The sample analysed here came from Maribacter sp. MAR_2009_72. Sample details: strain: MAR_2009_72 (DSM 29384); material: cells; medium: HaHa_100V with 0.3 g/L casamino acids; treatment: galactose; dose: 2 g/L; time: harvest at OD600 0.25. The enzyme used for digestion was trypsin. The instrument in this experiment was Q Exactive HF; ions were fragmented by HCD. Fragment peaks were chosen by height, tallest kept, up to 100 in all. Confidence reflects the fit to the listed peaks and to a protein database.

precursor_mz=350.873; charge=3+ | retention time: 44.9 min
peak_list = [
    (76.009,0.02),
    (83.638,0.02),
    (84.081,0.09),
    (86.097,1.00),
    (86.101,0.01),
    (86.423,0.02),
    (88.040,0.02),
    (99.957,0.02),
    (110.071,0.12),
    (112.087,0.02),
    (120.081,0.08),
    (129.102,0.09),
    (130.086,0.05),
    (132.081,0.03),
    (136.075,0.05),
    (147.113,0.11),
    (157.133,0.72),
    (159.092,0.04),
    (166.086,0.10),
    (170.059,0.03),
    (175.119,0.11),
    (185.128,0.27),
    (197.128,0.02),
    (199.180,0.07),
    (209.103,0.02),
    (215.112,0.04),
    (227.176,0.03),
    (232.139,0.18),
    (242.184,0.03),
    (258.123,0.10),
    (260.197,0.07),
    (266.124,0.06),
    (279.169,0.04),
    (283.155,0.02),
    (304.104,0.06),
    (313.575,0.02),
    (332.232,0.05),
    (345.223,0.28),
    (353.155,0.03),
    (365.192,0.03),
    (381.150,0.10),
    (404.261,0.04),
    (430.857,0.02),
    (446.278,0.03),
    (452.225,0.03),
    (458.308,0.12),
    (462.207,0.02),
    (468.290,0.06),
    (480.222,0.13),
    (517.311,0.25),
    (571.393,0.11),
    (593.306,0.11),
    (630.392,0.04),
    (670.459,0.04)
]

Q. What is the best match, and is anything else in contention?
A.
  N[+0.9840]GAHVLLLGR (confidence 99%)

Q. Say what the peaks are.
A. 86.097 is imm L/I | 88.040 is a1 | 110.071 is imm H | 112.087 is imm R-17 | 175.119 is y1 | 199.180 is int. LL-28 | 209.103 is int. AH | 215.112 is y2-17 | 227.176 is int. LL | 232.139 is y2 | 266.124 is int. GAH | 345.223 is y3 | 353.155 is a4 | 365.192 is int. GAHV | 381.150 is b4 | 404.261 is y7^2+ | 452.225 is a5 | 458.308 is y4 | 462.207 is b5-18 | 468.290 is y9^2+ | 480.222 is b5 | 571.393 is y5 | 593.306 is b6 | 670.459 is y6